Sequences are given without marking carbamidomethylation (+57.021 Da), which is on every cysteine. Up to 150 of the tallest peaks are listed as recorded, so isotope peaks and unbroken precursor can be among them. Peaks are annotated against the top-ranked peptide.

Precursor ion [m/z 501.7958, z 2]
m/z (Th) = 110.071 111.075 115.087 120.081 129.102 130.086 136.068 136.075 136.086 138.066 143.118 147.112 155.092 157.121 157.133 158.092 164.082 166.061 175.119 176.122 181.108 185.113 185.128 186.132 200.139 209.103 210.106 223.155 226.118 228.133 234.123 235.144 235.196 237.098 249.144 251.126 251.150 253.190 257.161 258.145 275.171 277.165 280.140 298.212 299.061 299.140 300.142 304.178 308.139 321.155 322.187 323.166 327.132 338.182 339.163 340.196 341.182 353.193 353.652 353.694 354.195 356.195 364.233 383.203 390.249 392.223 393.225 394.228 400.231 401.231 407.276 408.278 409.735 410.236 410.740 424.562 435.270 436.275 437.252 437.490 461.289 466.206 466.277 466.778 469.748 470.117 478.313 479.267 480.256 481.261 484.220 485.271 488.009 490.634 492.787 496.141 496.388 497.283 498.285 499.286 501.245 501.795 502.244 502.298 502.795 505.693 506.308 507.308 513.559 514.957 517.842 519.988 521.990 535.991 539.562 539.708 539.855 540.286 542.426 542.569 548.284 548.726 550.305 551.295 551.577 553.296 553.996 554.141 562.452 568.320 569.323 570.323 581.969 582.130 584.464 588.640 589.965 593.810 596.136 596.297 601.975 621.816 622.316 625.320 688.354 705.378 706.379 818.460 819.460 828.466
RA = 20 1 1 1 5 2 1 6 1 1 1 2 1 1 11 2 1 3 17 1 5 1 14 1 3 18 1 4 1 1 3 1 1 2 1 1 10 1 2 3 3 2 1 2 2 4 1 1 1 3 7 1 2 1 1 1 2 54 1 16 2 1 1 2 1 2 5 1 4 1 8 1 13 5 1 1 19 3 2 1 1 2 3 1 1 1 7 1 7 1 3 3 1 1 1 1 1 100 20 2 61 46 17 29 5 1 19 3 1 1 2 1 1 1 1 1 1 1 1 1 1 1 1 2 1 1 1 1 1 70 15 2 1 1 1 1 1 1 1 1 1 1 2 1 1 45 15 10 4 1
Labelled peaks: 175.12 (y1 +R), 400.23 (y3 +PQ), 497.28 (y4 +P), 249.14 (y4^2), 568.32 (y5 +A), 705.38 (y6 +H), 353.19 (y6^2), 818.46 (y7 +I), 409.74 (y7^2), 466.28 (y8^2 +L), 185.13 (b2 +AL), 298.21 (b3 +I), 435.27 (b4 +H), 506.31 (b5 +A), 828.47 (b8 +PPQ), 158.09 (y1-NH3), 383.20 (y3-NH3), 480.26 (y4-NH3), 551.30 (y5-NH3), 688.35 (y6-NH3), 157.13 (a2), 407.28 (a4), 478.31 (a5), 492.79 (precursor-H2O^2), 501.80 (precursor^2), 181.11 (int(HA-CO)), 209.10 (int(HA)), 223.16 (int(IH-CO)), 226.12 (int(PQ)), 251.15 (int(IH)), 322.19 (int(IHA)), 364.23 (int(LIH)), 110.07 (H immonium), 111.08 (H immonium isotope), 176.12 (y1 isotope), 186.13 (b2 isotope), 210.11 (int(HA) isotope), 353.69 (y6^2 isotope), 354.20 (y6^2 2nd isotope), 401.23 (y3 isotope), 408.28 (a4 isotope), 410.24 (y7^2 isotope), 410.74 (y7^2 2nd isotope), 436.28 (b4 isotope), 466.78 (y8^2 isotope), 481.26 (y4-NH3 isotope), 498.29 (y4 isotope), 499.29 (y4 2nd isotope), 502.30 (precursor^2 isotope), 502.80 (precursor^2 2nd isotope), 507.31 (b5 isotope), 569.32 (y5 isotope), 570.32 (y5 2nd isotope), 706.38 (y6 isotope), 819.46 (y7 isotope)
Best candidate: ALIHAPPQR
Match confidence: 0.99
Molecular formula: C45H75N15O11 | Monoisotopic mass: 1001.5770 Da | Taxon: Homo sapiens | Stretches of unproven order: P7-Q8

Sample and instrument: The sample was obtained from Homo sapiens. Digestion enzyme: trypsin. Method used for fragmentation: HCD.